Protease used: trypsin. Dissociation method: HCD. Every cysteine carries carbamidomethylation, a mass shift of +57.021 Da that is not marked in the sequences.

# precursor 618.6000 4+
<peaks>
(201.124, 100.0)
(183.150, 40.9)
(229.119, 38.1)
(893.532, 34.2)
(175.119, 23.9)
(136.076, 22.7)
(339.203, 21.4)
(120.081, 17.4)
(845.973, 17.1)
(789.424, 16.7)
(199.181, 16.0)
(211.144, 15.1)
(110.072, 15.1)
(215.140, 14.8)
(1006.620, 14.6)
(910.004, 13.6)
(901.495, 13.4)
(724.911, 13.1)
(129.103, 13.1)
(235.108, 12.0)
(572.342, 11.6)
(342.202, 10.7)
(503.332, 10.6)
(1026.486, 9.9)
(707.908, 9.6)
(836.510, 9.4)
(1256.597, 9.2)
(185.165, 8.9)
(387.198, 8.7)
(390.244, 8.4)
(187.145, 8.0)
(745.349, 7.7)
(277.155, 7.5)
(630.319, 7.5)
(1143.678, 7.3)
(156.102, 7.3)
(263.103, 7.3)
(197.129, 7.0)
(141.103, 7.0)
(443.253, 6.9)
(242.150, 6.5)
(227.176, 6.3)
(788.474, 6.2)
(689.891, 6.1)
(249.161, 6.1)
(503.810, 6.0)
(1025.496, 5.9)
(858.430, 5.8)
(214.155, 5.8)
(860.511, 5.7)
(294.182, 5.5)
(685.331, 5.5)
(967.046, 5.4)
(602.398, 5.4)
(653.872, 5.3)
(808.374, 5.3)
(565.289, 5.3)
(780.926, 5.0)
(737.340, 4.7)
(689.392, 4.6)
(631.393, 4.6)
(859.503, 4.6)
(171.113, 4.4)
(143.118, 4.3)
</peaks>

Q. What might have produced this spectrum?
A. DILTPIQIEAAYHLGPHVISKR, probability 99%

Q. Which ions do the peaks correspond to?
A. 175.119 y1, 390.244 y3, 503.332 y4, 602.398 y5, 836.510 y7, 893.532 y8, 1006.620 y9, 503.810 y9^2, 1143.678 y10, 572.342 y10^2, 653.872 y11^2, 689.392 y12^2, 724.911 y13^2, 789.424 y14^2, 845.973 y15^2, 910.004 y16^2, 229.119 b2, 342.202 b3, 443.253 b4, 901.495 y16-NH3^2, 780.926 b14-H2O^2, 201.124 a2, 143.118 int(LG-CO), 171.113 int(LG), 183.150 int(PI-CO), 187.145 int(LT-CO), 197.129 int(LT-H2O), 199.181 int(IL-CO), 211.144 int(PI), 214.155 int(IQ-CO), 215.140 int(LT), 227.176 int(IL), 235.108 int(AY), 242.150 int(IQ), 339.203 int(PIQ), 110.072 imm(H), 136.076 imm(Y), 689.891 y12^2+i

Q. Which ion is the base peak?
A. m/z 201.124, ion a2, the first 2 residues (DI), charge 1+, minus CO.